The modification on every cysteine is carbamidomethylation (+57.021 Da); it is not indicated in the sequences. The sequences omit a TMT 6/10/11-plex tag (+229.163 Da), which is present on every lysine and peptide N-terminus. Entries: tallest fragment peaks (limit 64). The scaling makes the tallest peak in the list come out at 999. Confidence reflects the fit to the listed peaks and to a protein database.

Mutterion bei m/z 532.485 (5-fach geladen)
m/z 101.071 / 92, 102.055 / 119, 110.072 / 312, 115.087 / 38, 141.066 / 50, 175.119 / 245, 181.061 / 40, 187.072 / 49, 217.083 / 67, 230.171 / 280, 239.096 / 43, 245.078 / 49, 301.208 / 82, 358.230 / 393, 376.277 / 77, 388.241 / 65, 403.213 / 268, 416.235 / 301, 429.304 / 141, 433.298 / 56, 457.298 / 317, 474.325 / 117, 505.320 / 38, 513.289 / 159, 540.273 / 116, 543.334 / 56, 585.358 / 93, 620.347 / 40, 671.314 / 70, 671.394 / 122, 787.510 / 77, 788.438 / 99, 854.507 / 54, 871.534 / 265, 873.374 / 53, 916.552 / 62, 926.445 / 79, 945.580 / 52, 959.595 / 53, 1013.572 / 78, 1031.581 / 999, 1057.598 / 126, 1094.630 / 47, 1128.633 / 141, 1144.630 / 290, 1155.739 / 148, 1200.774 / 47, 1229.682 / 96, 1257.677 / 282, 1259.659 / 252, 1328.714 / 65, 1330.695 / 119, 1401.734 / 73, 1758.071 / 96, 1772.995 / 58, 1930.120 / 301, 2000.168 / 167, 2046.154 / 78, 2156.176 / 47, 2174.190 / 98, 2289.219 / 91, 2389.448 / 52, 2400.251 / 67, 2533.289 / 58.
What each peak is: y1 (175.119) | y5 (871.534) | y7 (1057.598) | y8 (1144.630) | y9 (1259.659) | y10 (1330.695) | y11 (1401.734) | b3 (787.510) | b4 (916.552) | b5 (1031.581) | b6 (1128.633) | b7 (1257.677) | b8 (1328.714) | y5-NH3 (854.507) | b5-H2O (1013.572) | a7 (1229.682) | imm Q (101.071) | imm E (102.055) | cleaved tag (230.171)
Candidate peptides:
1) KAEEDPEAADSGEPQNKR, probability 0.99
Modifications: only the fixed ones
Chemical formula: C103[13C]12H187N28[15N]3O40
Stretches of unproven order: K1-E3, G12-E13, P14-K17

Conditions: The sample was prepared from Homo sapiens. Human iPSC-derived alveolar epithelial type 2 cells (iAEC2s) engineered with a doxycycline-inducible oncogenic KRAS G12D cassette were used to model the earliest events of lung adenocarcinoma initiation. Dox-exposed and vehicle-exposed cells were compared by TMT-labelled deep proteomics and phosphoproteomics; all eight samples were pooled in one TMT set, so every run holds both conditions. Protease: trypsin. The mass spectrometer used for acquisition was Q Exactive HF-X. These are deconvoluted peaks, so an ion of higher charge, the precursor included, can appear at its 1+ m/z.